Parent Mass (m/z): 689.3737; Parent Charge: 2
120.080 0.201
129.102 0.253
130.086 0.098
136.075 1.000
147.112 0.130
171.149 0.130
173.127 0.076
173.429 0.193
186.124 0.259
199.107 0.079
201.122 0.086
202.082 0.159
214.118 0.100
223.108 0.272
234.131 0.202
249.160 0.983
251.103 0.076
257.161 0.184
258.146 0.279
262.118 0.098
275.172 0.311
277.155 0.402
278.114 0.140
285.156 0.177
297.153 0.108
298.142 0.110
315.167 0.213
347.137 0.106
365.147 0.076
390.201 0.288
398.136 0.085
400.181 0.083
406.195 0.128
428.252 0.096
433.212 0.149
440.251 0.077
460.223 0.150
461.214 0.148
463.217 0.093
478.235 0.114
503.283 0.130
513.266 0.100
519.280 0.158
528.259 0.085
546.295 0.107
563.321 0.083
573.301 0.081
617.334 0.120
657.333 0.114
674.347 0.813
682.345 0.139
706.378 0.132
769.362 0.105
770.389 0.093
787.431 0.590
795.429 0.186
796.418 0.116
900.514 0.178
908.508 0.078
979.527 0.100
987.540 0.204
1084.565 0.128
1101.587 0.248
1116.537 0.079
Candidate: LYNSLIGNLDQK 99%
Mods: none | Formula: C61H100N16O20 | Monoisotopic mass: 1376.7300 Da | Error: +2.1 ppm | Matched intensity: 66% | Bonds covered: 10 of 11 | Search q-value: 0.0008 | Taxon: Fusobacterium nucleatum | Residues whose order the peaks leave open: L1-Y2
Marked peaks: 129.10 -> y1-H2O, 130.09 -> y1-NH3, 136.08 -> imm(Y), 147.11 -> y1, 173.13 -> internal-SL-CO, 201.12 -> internal-SL, 202.08 -> internal-NS, 249.16 -> a2, 257.16 -> y2-H2O, 258.15 -> y2-NH3, 275.17 -> y2, 277.16 -> b2, 278.11 -> internal-YN, 285.16 -> internal-IGN, 315.17 -> internal-NSL, 347.14 -> internal-YNS-H2O, 365.15 -> internal-YNS, 390.20 -> y3, 400.18 -> internal-GNLD, 428.25 -> internal-NSLI, 460.22 -> b4-H2O, 478.24 -> b4, 503.28 -> y4, 573.30 -> b5-H2O, 617.33 -> y5, 657.33 -> y6-NH3, 674.35 -> y6, 787.43 -> y7, 900.51 -> y8, 987.54 -> y9, 1084.57 -> y10-NH3, 1101.59 -> y10

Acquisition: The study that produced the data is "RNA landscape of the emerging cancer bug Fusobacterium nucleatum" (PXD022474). Organism of origin: Fusobacterium nucleatum subsp. nucleatum ATCC 23726. Recorded for this sample: strain: ATCC 23726. Digest: trypsin. Spectra from Orbitrap Fusion, fragmentation method HCD.